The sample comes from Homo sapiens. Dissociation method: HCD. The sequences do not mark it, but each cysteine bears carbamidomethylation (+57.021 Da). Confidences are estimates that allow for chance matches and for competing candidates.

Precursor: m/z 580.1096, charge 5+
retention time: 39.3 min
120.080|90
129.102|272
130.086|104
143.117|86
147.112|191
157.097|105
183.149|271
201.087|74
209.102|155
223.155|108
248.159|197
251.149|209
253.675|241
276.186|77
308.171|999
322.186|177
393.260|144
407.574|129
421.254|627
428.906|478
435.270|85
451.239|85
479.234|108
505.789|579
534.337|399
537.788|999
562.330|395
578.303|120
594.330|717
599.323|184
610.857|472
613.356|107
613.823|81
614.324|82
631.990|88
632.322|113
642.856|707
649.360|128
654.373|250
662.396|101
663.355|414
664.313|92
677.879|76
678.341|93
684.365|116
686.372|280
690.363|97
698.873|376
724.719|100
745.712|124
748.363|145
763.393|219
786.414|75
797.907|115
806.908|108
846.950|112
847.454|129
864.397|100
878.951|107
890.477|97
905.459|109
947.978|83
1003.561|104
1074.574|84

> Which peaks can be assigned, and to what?
mz,ion
147.112,y1
248.159,y2
748.363,y6
1074.574,y9
537.788,y9(2+)
594.330,y10(2+)
642.856,y11(2+)
428.906,y11(3+)
686.372,y12(2+)
786.414,y14(2+)
878.951,y16(2+)
631.990,y17(3+)
745.712,y21(3+)
308.171,b3
421.254,b4
534.337,b5
662.396,b6
890.477,b9
1003.561,b10
599.323,b12(2+)
663.355,b13(2+)
698.873,b14(2+)
763.393,b15(2+)
806.908,b16(2+)
129.102,y1-18
130.086,y1-17
684.365,y6-64
505.789,y9-64(2+)
562.330,y10-64(2+)
610.857,y11-64(2+)
654.373,y12-64(2+)
846.950,y16-64(2+)
690.363,b14-17(2+)
797.907,b16-18(2+)
143.117,a2
393.260,a4
201.087,AE internal
209.102,AH internal
223.155,HL-28 internal
251.149,HL internal
322.186,AHL internal
435.270,AHLL internal
632.322,y17(3+) iso1
847.454,y16-64(2+) iso1

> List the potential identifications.
VAHLLQGGNLHGQAESPLGIRPQQM[+15.9949]TK
Match confidence: 0.99

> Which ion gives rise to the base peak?
m/z 308.171 is labelled b3, which refers to the first 3 residues (VAH), charge 1+.